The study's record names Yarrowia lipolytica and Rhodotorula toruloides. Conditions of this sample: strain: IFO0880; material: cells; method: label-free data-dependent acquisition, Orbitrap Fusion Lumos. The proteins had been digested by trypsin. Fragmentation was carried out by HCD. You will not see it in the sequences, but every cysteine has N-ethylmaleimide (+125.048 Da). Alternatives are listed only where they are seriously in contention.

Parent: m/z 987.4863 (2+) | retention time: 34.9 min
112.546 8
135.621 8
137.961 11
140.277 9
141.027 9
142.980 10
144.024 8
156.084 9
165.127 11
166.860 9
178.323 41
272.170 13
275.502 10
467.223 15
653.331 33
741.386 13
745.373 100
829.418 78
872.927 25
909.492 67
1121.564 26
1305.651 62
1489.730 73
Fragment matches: 272.17 -> y2 +PR; 741.39 -> y7; 909.49 -> y9 +PA; 1121.56 -> y11 +PD; 1305.65 -> y13 +PS; 653.33 -> y13 2+; 1489.73 -> y15 +PS; 745.37 -> y15 2+; 829.42 -> y17 2+ +PA; 872.93 -> y18 2+ +S; 467.22 -> b6-H2O
What it could be:
#1 AASSPAPSPSPDPAQAAAQPR (confidence 90%)
Modified residues: none | Precursor mass error: -1.1 ppm | Explained intensity: 78% | Bonds covered: 8 of 20 | Protein: Large ribosomal subunit protein uL3m (FGENESH: predicted gene_7.26, A0A0K3CGX9) | Position in protein: 29-49 | Order not fixed by the main ion series: A1-S3, P5-A6, P7-S8, P9-S10, P11-D12, P13-A14, Q15-Q19, P20-R21